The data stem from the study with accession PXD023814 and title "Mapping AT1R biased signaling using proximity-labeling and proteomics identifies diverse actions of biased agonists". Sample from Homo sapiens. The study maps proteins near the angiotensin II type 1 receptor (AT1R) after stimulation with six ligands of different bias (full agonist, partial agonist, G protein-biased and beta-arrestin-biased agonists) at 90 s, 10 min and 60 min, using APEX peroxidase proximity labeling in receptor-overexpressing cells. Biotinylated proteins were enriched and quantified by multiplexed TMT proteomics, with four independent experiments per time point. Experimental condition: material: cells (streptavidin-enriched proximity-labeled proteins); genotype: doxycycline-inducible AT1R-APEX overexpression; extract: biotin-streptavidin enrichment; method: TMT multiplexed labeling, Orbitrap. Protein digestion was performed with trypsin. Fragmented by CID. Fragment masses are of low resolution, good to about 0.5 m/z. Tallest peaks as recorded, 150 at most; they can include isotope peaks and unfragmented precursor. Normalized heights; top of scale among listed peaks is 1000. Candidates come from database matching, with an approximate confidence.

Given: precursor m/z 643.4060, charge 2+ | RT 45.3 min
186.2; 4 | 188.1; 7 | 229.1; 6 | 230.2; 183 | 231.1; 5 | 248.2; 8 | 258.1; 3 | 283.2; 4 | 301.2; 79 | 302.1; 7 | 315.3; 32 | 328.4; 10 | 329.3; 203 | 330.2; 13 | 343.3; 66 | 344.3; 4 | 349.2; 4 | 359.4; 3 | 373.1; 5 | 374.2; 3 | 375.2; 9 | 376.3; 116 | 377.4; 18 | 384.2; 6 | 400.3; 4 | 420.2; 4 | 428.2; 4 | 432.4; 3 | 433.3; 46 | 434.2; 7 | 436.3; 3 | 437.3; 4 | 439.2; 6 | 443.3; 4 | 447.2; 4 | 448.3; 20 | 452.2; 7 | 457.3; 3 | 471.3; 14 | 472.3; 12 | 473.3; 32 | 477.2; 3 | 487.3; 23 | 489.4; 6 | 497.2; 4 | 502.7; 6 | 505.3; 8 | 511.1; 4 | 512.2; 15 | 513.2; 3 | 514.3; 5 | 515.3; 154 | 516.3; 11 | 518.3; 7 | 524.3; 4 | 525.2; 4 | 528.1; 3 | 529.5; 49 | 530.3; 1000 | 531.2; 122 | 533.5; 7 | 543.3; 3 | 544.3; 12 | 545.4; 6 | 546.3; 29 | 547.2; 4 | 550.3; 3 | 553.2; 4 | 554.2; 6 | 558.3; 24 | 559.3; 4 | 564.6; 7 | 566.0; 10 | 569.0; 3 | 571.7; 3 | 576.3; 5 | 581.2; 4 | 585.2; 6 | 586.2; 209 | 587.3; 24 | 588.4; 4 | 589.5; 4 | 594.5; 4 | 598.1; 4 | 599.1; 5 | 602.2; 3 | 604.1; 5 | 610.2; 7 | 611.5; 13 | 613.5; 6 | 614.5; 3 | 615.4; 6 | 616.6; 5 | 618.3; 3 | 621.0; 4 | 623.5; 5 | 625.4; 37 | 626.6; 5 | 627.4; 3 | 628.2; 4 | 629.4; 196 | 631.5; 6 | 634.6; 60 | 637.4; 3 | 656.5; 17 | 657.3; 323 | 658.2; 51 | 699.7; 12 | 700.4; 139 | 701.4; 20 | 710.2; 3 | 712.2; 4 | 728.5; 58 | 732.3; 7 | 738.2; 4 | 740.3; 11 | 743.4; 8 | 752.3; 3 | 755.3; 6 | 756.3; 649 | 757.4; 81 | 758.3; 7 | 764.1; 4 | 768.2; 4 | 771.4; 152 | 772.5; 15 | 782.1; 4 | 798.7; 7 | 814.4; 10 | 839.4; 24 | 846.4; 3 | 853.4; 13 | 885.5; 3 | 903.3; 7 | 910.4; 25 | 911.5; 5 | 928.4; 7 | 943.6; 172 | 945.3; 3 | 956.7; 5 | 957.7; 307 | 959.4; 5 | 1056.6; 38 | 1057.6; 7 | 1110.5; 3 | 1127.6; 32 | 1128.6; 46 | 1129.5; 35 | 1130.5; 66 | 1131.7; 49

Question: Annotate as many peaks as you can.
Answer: 376.3: y1; 433.3: y2; 530.3: y3; 629.4: y4; 315.3: y4(2+); 700.4: y5; 771.4: y6; 957.7: y7; 329.3: b1; 515.3: b2; 586.2: b3; 657.3: b4; 756.3: b5; 910.4: b7; 301.2: a1; 487.3: a2; 558.3: a3; 728.5: a5; 634.6: p-H2O(2+); 377.4: y1+i; 434.2: y2+i; 516.3: b2+i; 531.2: y3+i; 587.3: b3+i; 658.2: b4+i; 701.4: y5+i; 757.4: b5+i; 772.5: y6+i; 911.5: b7+i

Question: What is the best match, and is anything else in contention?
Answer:
1. (tmt)-VWAAVPGK(tmt) (99%)